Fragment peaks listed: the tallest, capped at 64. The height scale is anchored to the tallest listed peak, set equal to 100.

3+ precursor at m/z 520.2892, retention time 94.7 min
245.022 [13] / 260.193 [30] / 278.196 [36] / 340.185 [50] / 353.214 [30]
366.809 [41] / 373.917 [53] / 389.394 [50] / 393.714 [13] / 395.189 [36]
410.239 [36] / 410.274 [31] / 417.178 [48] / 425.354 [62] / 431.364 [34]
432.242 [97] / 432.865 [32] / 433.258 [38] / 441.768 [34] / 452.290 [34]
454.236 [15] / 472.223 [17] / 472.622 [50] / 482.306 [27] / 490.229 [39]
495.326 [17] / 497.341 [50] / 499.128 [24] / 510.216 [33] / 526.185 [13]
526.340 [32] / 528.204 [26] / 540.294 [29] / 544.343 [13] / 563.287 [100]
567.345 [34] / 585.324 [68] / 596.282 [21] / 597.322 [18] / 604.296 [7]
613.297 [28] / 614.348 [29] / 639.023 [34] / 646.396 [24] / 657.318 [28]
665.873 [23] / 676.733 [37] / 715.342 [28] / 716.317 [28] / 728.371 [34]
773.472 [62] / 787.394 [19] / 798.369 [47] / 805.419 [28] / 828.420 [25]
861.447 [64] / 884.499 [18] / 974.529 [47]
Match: DIDKIIGQLMDGLK
Probability: 90%
Modified residues: none
Chemical formula: C68H119N17O22S
Monoisotopic mass: 1557.8436 Da
Precursor mass error: +1.4 ppm
Bond coverage: 6 of 13
Marked peaks: 260.193 -> y2 | 393.714 -> y7-18^2+ | 417.178 -> int LMDG | 432.242 -> y4 | 454.236 -> b4-18 | 563.287 -> y5 | 585.324 -> b5 | 665.873 -> y12^2+ | 787.394 -> y7-17 | 861.447 -> y8 | 974.529 -> y9

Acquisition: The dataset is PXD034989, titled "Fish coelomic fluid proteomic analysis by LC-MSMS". Proteins were subjected to digestion with trypsin. MS/MS acquired on timsTOF Pro.